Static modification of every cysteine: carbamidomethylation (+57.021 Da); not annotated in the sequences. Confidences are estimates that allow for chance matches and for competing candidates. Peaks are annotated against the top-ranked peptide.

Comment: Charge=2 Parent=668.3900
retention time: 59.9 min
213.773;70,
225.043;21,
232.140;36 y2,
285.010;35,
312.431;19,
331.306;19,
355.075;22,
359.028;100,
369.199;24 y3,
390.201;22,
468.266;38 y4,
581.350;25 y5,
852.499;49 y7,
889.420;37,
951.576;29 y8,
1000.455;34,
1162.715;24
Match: LAAEVTK(+42.01)LVHGR
Estimated confidence: 0.99
PTMs: acetylation on K7 | Theoretical neutral mass: 1334.7670 Da | Bonds covered: 6 of 11 | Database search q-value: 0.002 | Protein: Tyrosine--tRNA ligase, mitochondrial (YARS2, Q9Y2Z4) | Observed mass: 1334.765 Da

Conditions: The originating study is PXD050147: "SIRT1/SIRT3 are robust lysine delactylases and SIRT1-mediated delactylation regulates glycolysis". Organism(s): Homo sapiens. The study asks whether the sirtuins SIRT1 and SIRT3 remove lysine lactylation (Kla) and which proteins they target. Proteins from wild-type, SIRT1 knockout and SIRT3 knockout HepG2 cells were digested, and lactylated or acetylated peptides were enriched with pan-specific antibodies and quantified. Conditions of this sample: strain: HepG2; material: cells; health: hepatoblastoma; genotype: wild type; extract: lysine acetylation peptide enrichment (pan anti-Kac). Enzymatic digestion was performed using trypsin. Fragmentation by HCD; spectra measured on Q Exactive HF.